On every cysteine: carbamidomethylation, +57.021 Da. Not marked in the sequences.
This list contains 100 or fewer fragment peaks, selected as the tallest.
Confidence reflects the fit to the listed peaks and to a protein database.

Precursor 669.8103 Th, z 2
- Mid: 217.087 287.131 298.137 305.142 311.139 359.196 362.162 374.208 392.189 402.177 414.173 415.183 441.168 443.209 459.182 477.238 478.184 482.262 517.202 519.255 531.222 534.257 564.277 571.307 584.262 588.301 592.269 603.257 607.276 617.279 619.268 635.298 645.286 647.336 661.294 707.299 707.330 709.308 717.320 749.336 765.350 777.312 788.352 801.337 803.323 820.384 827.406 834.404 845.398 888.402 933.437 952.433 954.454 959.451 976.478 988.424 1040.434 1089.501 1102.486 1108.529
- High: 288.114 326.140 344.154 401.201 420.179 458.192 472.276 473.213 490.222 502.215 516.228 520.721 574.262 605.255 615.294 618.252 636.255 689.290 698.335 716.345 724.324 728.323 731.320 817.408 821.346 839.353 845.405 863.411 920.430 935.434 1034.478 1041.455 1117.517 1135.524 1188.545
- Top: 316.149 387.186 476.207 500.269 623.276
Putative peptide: VTDAIDTFGGGTAN
Confidence in the match: 99%
Modified residues: none; Chemical formula: C56H87N15O23; Calculated monoisotopic mass: 1337.6099 Da; Precursor error: -2.9 ppm; Intensity explained: 56%; Bond coverage: 10 of 13; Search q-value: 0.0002; Protein match: TonB-dependent receptor (CCNA_02910, A0A0H3CBS1); Location: 749-762; Neutral mass: 1337.606 Da; Specificity: one end was not made by the enzyme; Residues the ladder does not order: V1-D3, A13-N14
Marked peaks:
y3+	305.142
y4+	362.162
y6+	476.207
y7+	623.276
y8+	724.324
y9+	839.353
y10+	952.433
b3+	316.149
b4+	387.186
b5+	500.269
b6+	615.294
b7+	716.345
b8+	863.411
b9+	920.430
b11+	1034.478
b12+	1135.524
y3-H2O+	287.131
y3-NH3+	288.114
y4-H2O+	344.154
y6-H2O+	458.192
y6-NH3+	459.182
y8-NH3+	707.299
y9-H2O+	821.346
b3-H2O+	298.137
b5-H2O+	482.262
b7-H2O+	698.335
b8-H2O+	845.405
b10-H2O+	959.451
b12-H2O+	1117.517
b13-H2O+	1188.545
a5+	472.276
p-NH3++	661.294
int(TDAI)	401.201
int(DAID)	415.183

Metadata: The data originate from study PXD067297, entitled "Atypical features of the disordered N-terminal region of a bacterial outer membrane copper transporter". Source species: Caulobacter vibrioides NA1000. Sample details: strain: NA1000; medium: PYE. Proteins were proteolysed with trypsin. Instrument of acquisition: timsTOF Pro.